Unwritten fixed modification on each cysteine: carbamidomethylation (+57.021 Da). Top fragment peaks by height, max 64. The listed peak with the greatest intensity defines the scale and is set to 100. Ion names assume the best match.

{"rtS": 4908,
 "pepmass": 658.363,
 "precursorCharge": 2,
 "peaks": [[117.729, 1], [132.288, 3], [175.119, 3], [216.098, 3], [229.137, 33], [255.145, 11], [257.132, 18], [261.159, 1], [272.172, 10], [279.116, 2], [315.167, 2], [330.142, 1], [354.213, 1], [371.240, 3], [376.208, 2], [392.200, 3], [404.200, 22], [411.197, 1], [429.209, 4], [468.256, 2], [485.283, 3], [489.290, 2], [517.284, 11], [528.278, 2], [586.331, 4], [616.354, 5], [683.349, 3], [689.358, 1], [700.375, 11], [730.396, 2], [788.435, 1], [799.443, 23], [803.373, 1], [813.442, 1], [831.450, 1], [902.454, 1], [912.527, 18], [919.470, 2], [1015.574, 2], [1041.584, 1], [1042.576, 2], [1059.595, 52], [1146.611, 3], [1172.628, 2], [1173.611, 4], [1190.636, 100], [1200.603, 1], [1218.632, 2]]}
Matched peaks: 175.119 (y1 +R), 272.172 (y2 +P), 371.240 (y3 +V), 485.283 (y4 +N), 586.331 (y5 +T), 700.375 (y6 +N), 799.443 (y7 +V), 912.527 (y8 +I), 1059.595 (y9 +F), 1190.636 (y10 +M), 257.132 (b2 +[Dimethyl]-PM), 404.200 (b3 +F), 517.284 (b4 +I), 616.354 (b5 +V), 730.396 (b6 +N), 831.450 (b7 +T), 255.145 (y2-NH3), 354.213 (y3-NH3), 468.256 (y4-NH3), 683.349 (y6-NH3), 1041.584 (y9-H2O), 1042.576 (y9-NH3), 1172.628 (y10-H2O), 1173.611 (y10-NH3), 229.137 (a2), 376.208 (a3), 489.290 (a4), 216.098 (int. NT), 261.159 (int. FI), 279.116 (int. MF), 315.167 (int. VNT), 330.142 (int. NTN), 392.200 (int. MFI), 429.209 (int. VNTN)
Plausible peptides:
1. [Dimethyl]-PMFIVNTNVPR [90%]
Modifications: dimethylation on the N-terminus
Chemical formula: C60H98N16O15S
Calculated monoisotopic mass: 1314.7118 Da
Intensity explained: 94%
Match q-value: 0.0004
Protein match: Macrophage migration inhibitory factor (Mif, P34884)
Position in protein: 2-12
Species: Mus musculus

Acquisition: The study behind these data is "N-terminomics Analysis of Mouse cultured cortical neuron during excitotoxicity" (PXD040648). Source organism: Mus musculus. Sample details: strain: C57BL/6; material: primary cortical neurons (embryonic, 7 days in vitro); medium: neurobasal medium with B27; extract: N-terminal peptide enrichment (TAILS); fraction: fraction 1. Proteolysis was carried out with trypsin. The instrument was LTQ Orbitrap, and the fragmentation method was HCD.